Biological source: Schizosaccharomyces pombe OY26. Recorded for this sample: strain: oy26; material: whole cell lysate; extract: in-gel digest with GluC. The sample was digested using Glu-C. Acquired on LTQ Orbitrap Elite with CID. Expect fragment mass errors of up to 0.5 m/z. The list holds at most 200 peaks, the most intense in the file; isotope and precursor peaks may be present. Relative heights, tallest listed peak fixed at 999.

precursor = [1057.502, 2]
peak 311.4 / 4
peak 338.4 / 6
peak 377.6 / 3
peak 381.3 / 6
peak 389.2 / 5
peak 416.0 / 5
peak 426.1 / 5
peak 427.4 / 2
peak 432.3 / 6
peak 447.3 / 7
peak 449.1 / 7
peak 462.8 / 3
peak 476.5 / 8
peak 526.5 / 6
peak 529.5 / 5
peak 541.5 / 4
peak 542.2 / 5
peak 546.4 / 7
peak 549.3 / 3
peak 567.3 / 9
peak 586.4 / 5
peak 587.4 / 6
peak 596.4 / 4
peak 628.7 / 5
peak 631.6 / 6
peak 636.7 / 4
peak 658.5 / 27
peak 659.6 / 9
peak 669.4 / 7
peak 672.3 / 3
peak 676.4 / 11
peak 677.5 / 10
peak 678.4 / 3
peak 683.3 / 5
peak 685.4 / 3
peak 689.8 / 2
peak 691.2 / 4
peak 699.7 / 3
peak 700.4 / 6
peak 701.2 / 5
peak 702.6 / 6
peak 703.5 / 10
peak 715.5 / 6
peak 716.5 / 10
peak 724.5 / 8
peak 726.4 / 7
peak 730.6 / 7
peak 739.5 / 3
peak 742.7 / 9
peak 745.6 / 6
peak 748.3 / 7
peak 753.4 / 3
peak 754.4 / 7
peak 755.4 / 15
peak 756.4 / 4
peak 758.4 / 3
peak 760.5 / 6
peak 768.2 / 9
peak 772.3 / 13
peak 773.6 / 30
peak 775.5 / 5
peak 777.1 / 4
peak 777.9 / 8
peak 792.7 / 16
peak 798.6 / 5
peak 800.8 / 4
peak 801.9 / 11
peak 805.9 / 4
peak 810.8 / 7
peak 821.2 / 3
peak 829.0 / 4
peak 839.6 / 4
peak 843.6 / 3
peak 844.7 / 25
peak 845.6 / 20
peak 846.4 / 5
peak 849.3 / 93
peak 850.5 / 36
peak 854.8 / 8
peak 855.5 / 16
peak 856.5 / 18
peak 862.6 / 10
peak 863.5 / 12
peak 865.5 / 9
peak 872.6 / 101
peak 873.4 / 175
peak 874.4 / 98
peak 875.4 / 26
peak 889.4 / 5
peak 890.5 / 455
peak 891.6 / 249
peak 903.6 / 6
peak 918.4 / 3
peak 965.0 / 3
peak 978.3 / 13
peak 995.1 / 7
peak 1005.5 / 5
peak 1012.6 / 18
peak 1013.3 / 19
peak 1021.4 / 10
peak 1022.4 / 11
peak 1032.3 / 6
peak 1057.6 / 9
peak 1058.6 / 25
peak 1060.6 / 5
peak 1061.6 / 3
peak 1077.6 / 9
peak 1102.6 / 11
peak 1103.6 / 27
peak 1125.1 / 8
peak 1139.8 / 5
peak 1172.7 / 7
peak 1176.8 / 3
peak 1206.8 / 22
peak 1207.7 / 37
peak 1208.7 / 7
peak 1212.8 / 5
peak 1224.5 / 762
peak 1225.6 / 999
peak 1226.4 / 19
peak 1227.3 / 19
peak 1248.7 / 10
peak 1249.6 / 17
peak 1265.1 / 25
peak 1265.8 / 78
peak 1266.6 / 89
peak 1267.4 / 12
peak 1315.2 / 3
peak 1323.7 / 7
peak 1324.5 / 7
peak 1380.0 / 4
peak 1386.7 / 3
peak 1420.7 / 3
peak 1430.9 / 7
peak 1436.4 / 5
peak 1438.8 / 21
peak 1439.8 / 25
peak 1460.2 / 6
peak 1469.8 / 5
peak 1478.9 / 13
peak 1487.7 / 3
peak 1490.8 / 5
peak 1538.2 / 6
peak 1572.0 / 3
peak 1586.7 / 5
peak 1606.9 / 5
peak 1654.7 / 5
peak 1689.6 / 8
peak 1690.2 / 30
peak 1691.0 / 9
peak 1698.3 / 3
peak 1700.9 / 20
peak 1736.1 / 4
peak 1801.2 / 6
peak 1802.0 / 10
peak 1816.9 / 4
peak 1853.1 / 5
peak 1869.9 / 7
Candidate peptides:
- SLLTNFDVPDYPLNVYDE (0.60)
Precursor neutral mass: 2112.989 Da
Peak labels:
- b6-H2O, 658.5
- b6-H2O isotope, 659.6
- b7-H2O, 773.6
- y7, 849.3
- y7 isotope, 850.5
- b8-H2O, 872.6
- b8-NH3, 873.4
- b8-NH3 isotope, 874.4
- b8, 890.5
- b8 isotope, 891.6
- y10-NH3, 1207.7
- y10-NH3 isotope, 1208.7
- y10, 1224.5
- b11, 1265.8
- y12, 1438.8